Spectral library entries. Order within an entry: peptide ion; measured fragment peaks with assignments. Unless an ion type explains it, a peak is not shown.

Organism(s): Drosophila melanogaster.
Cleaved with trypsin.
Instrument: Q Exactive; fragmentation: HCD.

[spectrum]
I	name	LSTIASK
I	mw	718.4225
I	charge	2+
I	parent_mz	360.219
m/z,Intensity,annotation
147.113,100.0,y1
305.182,90.1,y3
129.103,90.0,y1-H2O
234.145,85.6,y2
130.086,52.5,y1-NH3
284.161,46.3,b3-H2O
173.129,40.4,a2
606.348,28.9,y6
216.136,21.7,y2-H2O
519.316,21.2,y5
418.265,20.2,y4
302.171,17.8,b3
Estimated probability: 0.99

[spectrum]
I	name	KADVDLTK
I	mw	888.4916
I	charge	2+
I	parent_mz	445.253
m/z,Intensity,annotation
129.102,100.0,y1-H2O
147.113,42.2,y1
130.086,38.1,y1-NH3
248.160,37.2,y2
761.404,20.1,y7
361.244,15.1,y3
512.232,14.1,b5-NH3
476.271,11.7,y4
690.367,11.1,y6
230.149,10.8,y2-H2O
575.342,10.4,y5
183.113,7.9,b2-NH3
298.138,7.7,b3-NH3
101.108,7.1,a1
Estimated probability: 0.99

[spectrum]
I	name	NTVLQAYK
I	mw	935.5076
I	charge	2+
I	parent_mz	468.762
m/z,Intensity,annotation
136.076,100.0,immonium Y
147.113,81.1,y1
129.102,74.6,y1-H2O
310.176,57.0,y2
381.213,52.1,y3
130.087,52.0,y1-NH3
622.359,48.3,y5
188.103,47.4,a2
313.188,46.8,int(LQA)
101.071,39.2,immonium Q
198.087,38.6,b2-H2O
492.247,31.5,y4-NH3
216.099,26.9,b2
509.277,24.9,y4
491.265,20.8,y4-H2O
341.221,20.8,int(VLQ)
Estimated probability: 0.99